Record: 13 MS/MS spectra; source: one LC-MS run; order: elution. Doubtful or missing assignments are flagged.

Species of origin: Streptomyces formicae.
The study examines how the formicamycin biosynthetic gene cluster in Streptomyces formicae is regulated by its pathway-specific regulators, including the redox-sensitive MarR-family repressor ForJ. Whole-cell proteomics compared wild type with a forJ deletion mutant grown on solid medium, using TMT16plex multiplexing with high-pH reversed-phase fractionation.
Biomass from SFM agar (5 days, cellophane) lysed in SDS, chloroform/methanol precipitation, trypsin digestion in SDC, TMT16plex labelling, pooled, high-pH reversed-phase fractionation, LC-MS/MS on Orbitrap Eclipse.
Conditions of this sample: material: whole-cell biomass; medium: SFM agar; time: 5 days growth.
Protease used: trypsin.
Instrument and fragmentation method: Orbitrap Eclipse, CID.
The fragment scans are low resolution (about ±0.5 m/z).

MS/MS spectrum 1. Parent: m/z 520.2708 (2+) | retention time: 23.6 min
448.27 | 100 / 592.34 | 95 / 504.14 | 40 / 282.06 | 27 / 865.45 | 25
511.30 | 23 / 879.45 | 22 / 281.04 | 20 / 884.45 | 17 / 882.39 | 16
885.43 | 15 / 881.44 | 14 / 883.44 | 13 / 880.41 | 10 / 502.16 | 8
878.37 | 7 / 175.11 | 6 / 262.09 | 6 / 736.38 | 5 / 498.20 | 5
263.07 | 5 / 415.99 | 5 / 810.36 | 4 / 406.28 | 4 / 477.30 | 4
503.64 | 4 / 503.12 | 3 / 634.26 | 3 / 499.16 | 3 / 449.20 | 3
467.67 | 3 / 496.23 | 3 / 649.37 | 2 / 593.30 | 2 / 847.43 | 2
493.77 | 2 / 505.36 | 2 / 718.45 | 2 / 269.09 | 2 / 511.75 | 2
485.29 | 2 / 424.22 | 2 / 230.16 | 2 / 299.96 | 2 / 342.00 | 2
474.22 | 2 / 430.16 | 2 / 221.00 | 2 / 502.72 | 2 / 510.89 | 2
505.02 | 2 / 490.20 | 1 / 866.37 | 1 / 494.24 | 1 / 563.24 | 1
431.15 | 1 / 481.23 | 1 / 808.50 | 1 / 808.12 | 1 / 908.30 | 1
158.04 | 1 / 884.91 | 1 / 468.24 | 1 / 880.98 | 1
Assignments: [(175.11, "y1 +R"), (448.27, "y4 +GSE"), (282.06, "y5++ +D"), (634.26, "y6 +A"), (406.28, "b1 +[TMTpro]-T"), (477.30, "b2 +A"), (592.34, "b3 +D"), (649.37, "b4 +G"), (736.38, "b5 +S"), (865.45, "b6 +E"), (718.45, "b5-H2O"), (847.43, "b6-H2O"), (511.30, "precursor-H2O++"), (449.20, "y4 M+1"), (593.30, "b3 M+1"), (866.37, "b6 M+1")]
Best match: [TMTpro]-TADGSER [0.90]

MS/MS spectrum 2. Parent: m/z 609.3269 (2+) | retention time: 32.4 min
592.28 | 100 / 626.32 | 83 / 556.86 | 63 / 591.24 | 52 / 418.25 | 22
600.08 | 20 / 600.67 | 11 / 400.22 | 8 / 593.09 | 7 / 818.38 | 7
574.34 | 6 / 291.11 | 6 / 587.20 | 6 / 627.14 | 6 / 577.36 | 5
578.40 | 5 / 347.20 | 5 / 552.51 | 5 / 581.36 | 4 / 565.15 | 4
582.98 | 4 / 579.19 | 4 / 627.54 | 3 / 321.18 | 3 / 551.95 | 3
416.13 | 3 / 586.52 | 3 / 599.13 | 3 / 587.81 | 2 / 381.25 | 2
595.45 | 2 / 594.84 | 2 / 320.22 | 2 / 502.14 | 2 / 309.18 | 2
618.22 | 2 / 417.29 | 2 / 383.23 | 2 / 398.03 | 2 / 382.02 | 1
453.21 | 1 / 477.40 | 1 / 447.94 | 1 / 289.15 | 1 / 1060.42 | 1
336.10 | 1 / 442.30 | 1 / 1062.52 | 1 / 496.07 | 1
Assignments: no assignments
Best match: no reliable match

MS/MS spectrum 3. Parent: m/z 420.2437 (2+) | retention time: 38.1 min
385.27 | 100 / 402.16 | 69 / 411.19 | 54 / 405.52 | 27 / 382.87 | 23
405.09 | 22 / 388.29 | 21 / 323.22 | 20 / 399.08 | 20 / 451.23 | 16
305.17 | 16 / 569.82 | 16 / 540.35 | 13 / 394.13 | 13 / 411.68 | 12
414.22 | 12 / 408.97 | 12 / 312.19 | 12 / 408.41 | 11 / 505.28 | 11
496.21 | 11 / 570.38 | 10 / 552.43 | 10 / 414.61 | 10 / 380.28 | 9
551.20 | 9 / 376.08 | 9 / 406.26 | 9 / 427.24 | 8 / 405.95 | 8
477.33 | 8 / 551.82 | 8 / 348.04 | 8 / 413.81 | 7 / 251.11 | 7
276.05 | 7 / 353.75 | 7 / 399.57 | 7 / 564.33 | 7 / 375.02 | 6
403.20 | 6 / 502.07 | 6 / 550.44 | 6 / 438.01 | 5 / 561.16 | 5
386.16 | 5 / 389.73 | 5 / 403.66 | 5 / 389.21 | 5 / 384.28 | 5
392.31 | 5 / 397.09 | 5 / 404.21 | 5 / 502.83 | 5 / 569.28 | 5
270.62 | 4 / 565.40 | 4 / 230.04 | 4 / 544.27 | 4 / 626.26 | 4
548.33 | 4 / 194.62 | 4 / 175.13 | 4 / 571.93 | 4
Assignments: no assignments
Best match: unassigned

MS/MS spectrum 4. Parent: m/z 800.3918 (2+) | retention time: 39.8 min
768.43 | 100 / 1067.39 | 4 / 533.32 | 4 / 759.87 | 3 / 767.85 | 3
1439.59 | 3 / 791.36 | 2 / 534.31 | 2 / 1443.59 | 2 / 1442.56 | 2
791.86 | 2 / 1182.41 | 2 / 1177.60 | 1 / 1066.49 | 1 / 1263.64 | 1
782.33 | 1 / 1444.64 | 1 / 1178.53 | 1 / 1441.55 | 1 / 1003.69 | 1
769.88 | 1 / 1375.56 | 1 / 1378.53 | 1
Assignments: no assignments
Best match: none found

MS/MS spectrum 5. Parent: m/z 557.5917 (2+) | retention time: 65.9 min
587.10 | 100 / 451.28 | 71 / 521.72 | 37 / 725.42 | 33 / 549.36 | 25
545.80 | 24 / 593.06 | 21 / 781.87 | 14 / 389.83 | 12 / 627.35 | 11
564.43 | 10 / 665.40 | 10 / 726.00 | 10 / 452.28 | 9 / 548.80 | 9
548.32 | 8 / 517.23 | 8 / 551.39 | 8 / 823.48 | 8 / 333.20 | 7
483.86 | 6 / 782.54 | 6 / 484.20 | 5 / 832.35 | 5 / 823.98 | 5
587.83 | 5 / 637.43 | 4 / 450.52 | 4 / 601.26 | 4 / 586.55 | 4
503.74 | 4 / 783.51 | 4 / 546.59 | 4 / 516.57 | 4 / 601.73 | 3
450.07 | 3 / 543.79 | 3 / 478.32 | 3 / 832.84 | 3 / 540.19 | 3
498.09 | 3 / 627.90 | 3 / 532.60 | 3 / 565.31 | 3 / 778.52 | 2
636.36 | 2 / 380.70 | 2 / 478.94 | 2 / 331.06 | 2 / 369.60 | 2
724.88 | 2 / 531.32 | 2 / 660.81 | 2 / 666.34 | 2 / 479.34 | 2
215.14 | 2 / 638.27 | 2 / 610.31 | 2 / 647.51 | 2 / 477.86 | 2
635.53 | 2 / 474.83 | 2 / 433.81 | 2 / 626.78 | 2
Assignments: no assignments
Best match: no reliable match

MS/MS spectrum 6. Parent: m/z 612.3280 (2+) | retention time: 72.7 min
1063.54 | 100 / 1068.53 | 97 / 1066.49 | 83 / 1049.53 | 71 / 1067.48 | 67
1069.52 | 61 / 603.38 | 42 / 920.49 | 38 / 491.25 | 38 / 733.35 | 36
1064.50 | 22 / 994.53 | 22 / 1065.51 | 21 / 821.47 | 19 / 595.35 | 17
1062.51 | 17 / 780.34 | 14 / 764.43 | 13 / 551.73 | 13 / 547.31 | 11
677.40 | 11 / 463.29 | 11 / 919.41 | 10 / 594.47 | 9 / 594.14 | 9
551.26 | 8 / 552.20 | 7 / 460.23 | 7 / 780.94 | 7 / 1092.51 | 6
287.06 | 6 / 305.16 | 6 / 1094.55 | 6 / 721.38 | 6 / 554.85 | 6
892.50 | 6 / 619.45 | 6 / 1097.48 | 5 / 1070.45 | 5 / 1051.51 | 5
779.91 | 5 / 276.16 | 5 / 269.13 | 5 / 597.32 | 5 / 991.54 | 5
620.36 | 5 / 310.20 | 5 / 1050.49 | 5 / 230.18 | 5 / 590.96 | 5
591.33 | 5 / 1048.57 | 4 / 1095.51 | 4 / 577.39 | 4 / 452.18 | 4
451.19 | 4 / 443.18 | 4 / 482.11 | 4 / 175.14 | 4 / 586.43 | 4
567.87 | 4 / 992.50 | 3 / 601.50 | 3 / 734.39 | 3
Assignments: [(175.14, "y1 +R"), (460.23, "y4 +GVE"), (547.31, "y5 +S"), (733.35, "y6 +W"), (491.25, "b1 +[TMTpro]-W"), (677.40, "b2 +W"), (764.43, "b3 +S"), (821.47, "b4 +G"), (920.49, "b5 +V"), (1049.53, "b6 +E"), (287.06, "y2-NH3"), (443.18, "y4-NH3"), (463.29, "a1"), (892.50, "a5"), (603.38, "precursor-H2O++"), (734.39, "y6 M+1"), (1050.49, "b6 M+1")]
Best match: [TMTpro]-WWSGVER [0.85]

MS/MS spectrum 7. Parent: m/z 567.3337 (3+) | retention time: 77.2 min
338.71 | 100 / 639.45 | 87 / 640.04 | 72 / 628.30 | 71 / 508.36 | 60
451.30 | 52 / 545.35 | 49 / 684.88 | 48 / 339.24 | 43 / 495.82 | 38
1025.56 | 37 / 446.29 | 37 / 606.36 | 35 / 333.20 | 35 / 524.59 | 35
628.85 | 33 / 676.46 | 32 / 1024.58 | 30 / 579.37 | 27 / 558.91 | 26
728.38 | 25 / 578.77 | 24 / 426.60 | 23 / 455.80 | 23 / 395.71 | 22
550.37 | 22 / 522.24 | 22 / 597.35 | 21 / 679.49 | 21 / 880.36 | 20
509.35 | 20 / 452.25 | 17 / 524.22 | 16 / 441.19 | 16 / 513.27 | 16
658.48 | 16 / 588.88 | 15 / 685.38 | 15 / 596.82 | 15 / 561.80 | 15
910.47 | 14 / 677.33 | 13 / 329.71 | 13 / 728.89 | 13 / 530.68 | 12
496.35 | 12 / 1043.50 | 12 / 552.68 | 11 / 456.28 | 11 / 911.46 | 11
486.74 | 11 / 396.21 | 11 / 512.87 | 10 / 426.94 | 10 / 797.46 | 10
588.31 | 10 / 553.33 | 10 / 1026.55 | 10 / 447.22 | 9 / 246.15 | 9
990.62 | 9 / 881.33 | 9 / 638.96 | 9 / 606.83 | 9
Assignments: [(451.30, "y1 +K[TMTpro]"), (508.36, "y2 +G"), (579.37, "y3 +A"), (676.46, "y4 +P"), (338.71, "y4++"), (395.71, "y5++ +N"), (797.46, "b4"), (910.47, "b5 +L"), (455.80, "b5++"), (1024.58, "b6 +N"), (513.27, "b6++"), (596.82, "b8++ +PA"), (658.48, "y4-H2O"), (606.36, "a3"), (509.35, "y2 M+1"), (677.33, "y4 M+1")]
Best match: [TMTpro]-LESYLNPAGK[TMTpro] [0.95]

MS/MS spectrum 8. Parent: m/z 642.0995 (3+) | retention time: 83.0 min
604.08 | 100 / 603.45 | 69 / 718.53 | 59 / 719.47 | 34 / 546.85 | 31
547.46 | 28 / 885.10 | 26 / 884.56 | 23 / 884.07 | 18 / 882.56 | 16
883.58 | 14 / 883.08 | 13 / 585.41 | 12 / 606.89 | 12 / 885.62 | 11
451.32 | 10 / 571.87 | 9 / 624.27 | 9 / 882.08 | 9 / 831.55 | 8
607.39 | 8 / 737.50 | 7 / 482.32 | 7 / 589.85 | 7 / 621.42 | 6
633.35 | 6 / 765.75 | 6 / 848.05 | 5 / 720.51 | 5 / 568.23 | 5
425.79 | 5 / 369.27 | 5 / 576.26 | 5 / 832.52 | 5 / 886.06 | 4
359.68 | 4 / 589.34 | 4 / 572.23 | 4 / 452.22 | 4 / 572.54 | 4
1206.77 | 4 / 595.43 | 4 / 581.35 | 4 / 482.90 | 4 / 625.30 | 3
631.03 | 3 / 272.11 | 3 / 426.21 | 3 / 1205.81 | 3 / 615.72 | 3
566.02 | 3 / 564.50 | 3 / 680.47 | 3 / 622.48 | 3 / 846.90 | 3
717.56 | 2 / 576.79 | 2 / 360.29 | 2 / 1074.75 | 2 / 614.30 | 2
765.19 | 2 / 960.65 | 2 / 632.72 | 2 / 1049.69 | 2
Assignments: [(451.32, "y1 +K[TMTpro]"), (564.50, "y2 +L"), (621.42, "y3 +G"), (718.53, "y4 +P"), (359.68, "y4++"), (831.55, "y5 +I"), (960.65, "y6 +E"), (737.50, "b1 +[TMTpro]-K[TMTpro]"), (369.27, "b1++"), (425.79, "b2++ +I"), (482.32, "b3++ +L"), (546.85, "b4++ +E"), (1205.81, "b5 +I"), (680.47, "b7++ +PG"), (1074.75, "b4-H2O"), (603.45, "b5++ or y3-H2O"), (452.22, "y1 M+1"), (622.48, "y3 M+1"), (719.47, "y4 M+1")]
Best match: [TMTpro]-K[TMTpro]ILEIPGLK[TMTpro] picked at isotope +1 [0.90]

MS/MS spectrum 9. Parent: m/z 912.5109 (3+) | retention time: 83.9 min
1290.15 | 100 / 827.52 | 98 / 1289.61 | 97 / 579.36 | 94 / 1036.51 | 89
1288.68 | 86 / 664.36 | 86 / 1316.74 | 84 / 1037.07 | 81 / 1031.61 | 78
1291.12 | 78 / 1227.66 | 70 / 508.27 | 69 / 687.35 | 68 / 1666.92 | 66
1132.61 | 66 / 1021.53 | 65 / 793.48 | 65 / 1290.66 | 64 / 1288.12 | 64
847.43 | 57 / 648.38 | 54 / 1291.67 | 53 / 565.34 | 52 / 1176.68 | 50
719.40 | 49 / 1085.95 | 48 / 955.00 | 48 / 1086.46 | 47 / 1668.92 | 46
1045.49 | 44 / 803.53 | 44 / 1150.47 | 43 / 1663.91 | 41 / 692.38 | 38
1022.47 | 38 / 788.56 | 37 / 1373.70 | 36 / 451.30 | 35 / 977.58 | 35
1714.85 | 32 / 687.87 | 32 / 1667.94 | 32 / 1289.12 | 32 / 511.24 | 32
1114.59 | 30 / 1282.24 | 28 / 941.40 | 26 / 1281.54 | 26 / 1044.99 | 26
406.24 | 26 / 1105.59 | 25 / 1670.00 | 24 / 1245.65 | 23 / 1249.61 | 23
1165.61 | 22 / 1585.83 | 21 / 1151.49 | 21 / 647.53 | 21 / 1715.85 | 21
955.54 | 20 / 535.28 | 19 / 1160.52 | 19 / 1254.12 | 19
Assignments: no assignments
Best match: no reliable match

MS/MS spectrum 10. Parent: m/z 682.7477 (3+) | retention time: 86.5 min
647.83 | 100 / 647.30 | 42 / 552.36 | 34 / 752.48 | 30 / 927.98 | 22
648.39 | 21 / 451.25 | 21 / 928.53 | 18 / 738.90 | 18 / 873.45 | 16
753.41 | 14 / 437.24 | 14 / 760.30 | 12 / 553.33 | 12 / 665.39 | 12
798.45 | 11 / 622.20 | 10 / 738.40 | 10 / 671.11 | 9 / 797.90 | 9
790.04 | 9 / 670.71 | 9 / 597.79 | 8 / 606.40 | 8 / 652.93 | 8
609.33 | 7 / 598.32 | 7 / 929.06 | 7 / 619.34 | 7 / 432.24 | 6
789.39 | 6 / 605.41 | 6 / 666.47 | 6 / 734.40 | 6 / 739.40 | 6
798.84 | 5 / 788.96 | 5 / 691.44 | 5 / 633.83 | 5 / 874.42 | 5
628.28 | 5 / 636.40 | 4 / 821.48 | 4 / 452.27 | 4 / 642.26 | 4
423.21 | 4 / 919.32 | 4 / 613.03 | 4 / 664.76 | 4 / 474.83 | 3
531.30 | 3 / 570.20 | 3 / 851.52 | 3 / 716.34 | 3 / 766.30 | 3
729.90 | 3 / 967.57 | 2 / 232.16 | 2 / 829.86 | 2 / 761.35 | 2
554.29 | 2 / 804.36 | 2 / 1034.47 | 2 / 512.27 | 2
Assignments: no assignments
Best match: unassigned

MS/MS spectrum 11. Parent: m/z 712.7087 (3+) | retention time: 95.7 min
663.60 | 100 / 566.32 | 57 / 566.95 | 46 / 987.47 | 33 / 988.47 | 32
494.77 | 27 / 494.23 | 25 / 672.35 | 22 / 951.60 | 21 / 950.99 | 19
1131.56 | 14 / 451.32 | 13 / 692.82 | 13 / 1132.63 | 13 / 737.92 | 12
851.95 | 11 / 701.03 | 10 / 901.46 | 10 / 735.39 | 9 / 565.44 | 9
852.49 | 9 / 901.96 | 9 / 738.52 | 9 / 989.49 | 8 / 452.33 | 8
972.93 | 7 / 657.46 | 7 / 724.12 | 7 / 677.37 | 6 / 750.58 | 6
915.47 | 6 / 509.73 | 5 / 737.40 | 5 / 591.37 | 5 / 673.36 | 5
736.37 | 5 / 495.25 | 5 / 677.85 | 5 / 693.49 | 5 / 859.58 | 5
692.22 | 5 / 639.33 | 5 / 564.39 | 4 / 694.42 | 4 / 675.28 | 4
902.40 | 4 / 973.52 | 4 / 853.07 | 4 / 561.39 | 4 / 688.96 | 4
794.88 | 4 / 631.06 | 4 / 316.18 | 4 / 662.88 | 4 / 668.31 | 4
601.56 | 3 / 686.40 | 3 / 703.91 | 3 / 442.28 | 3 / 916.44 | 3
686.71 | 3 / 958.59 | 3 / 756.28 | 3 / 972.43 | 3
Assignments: no assignments
Best match: not identified

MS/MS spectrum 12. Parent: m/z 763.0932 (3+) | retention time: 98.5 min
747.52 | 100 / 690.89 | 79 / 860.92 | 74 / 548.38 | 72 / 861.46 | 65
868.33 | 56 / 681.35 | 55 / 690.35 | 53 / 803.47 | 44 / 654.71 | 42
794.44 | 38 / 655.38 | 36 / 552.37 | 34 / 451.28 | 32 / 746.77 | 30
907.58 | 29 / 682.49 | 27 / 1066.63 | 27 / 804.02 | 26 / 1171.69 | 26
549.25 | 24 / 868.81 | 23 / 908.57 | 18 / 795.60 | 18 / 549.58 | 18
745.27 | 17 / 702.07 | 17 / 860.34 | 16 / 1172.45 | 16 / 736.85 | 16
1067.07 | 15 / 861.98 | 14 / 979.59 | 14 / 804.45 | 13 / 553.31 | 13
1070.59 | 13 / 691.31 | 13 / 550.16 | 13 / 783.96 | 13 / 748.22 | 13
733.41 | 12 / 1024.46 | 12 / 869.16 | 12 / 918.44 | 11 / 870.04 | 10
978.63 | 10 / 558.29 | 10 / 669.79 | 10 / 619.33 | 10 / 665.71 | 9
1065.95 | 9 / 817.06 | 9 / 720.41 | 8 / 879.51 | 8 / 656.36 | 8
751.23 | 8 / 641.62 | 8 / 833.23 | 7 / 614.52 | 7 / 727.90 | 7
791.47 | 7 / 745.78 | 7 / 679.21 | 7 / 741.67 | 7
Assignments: no assignments
Best match: unassigned

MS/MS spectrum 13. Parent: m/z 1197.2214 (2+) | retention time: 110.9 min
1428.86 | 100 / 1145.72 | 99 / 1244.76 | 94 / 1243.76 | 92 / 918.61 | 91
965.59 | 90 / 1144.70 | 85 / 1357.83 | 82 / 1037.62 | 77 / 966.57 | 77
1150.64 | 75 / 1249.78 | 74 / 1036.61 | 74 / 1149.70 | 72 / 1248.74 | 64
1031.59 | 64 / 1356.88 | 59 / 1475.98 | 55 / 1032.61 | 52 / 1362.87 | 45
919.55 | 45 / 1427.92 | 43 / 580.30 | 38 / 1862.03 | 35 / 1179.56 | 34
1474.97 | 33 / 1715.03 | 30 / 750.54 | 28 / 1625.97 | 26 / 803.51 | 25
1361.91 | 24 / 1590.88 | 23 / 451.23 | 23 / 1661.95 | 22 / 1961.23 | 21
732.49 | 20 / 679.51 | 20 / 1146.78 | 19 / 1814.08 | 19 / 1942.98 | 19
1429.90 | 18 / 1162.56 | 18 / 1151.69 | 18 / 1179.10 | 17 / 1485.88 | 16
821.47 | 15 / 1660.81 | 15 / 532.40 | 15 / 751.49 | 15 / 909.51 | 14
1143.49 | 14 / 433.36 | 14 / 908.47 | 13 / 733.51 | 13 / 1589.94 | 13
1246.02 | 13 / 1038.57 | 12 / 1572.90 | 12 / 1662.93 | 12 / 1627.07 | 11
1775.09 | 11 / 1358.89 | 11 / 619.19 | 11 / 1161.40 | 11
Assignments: no assignments
Best match: no peptide assigned